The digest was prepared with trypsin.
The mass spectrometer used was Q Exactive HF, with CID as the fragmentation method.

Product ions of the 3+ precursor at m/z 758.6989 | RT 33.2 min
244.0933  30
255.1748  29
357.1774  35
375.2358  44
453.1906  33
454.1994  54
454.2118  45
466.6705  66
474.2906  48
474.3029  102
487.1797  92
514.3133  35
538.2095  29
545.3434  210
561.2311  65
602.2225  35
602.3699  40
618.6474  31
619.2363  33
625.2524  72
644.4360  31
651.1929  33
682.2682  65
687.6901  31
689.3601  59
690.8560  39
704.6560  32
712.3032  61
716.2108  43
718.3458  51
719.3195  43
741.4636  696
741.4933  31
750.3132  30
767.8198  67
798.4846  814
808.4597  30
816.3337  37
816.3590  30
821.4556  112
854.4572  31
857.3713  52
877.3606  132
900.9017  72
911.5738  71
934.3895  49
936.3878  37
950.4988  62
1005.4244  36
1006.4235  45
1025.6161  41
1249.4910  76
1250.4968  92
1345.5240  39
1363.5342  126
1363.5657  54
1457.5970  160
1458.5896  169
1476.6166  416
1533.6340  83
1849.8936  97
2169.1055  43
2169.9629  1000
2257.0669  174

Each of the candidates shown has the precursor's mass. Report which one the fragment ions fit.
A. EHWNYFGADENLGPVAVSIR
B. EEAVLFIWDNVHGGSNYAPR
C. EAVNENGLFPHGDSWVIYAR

A; EHWNYFGADENLGPVAVSIR.

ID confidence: 0.99
Peaks accounted for:
244.0933	EN internal
357.1774	ENL internal
375.2358	y3+
453.1906	b3+
474.3029	y4+
545.3434	y5+
625.2524	b10++
682.2682	b11++
690.8560	y14-NH3++
741.4636	y7+
798.4846	y8+
877.3606	b6+
900.9017	b16++
911.5738	y9+
934.3895	b7+
1005.4244	b8+
1006.4235	b8+ isotope
1025.6161	y10+
1249.4910	b10+
1250.4968	b10+ isotope
1345.5240	b11-H2O+
1363.5342	b11+
1458.5896	b12-H2O+
1476.6166	b12+
1533.6340	b13+